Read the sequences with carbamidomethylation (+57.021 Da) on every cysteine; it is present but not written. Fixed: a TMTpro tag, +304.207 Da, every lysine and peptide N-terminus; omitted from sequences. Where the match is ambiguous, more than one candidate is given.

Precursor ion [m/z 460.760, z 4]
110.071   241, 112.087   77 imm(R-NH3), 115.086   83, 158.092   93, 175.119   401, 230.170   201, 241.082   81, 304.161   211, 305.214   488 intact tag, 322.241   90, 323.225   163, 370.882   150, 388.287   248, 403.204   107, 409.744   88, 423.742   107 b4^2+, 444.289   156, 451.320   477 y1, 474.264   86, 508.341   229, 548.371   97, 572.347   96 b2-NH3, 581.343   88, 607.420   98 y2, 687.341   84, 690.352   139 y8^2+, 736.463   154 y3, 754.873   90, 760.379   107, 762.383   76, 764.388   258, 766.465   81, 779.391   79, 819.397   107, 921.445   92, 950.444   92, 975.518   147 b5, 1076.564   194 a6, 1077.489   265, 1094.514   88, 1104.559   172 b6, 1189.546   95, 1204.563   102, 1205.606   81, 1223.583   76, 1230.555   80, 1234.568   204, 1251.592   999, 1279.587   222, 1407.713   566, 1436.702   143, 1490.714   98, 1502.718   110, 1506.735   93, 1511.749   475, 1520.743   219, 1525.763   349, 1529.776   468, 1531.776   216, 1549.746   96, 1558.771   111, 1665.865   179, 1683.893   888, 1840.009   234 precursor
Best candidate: RQQEEEERK [90%]
Mods: only the fixed ones | Theoretical neutral mass: 1839.0096 Da | Share of listed intensity explained: 19% | Backbone bonds with an ion: 6 of 8 | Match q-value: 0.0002 | Protein match: Spectrin beta chain, non-erythrocytic 1 (Sptbn1, Q62261)

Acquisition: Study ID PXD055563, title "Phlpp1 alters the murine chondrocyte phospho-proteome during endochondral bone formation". organism=Mus musculus. Experimental condition: material: chondrocytes; extract: total protein (unenriched); fraction: 05. Digestion was done with trypsin. Instrument of acquisition: Orbitrap Fusion Lumos.